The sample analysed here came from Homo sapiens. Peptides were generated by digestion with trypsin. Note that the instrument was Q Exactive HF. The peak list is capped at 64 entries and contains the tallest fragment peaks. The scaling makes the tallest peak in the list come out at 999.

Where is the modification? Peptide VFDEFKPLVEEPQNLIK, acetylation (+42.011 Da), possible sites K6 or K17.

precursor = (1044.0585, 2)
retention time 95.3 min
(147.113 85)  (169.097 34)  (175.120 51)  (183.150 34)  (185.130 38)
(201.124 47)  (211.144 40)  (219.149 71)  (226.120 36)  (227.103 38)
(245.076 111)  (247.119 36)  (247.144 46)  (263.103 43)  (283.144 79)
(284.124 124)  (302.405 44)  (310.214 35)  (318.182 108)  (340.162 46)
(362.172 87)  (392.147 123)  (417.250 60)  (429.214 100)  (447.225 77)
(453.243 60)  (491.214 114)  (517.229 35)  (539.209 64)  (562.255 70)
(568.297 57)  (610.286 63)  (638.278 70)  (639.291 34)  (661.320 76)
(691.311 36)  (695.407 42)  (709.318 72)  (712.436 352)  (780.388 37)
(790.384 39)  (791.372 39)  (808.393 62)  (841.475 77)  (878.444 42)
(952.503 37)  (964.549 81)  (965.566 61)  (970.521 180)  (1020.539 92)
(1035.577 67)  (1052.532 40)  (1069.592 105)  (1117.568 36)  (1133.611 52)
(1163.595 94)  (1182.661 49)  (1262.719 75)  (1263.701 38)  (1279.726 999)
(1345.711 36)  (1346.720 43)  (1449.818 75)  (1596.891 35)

The site of modification is K6; the peptide is VFDEFK[Acetyl]PLVEEPQNLIK. It is K6, and not K17, that fits y6 at 712.436, y8 at 970.521 and y11 at 1279.726.

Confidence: probable
Marked peaks: 147.113 (y1) | 183.150 (int(PL-CO)) | 211.144 (int(PL)) | 219.149 (a2) | 226.120 (int(PQ)) | 227.103 (int(EP)) | 245.076 (int(DE)) | 247.144 (b2) | 263.103 (int(FD)) | 310.214 (int(PLV)) | 318.182 (int(FK[Acetyl])) | 340.162 (int(PQN)) | 362.172 (b3) | 392.147 (int(FDE)) | 429.214 (int(EFK[Acetyl]-H2O)) | 447.225 (int(EFK[Acetyl])) | 453.243 (int(PQNL)) | 491.214 (b4) | 562.255 (int(DEFK[Acetyl])) | 568.297 (int(PLVEE)) | 610.286 (a5) | 638.278 (b5) | 695.407 (y6-NH3) | 712.436 (y6) | 780.388 (a6) | 790.384 (b6-H2O) | 791.372 (b6-NH3) | 808.393 (b6) | 841.475 (y7) | 952.503 (y8-H2O) | 970.521 (y8) | 1069.592 (y9) | 1182.661 (y10) | 1279.726 (y11) | 1449.818 (y12) | 1596.891 (y13)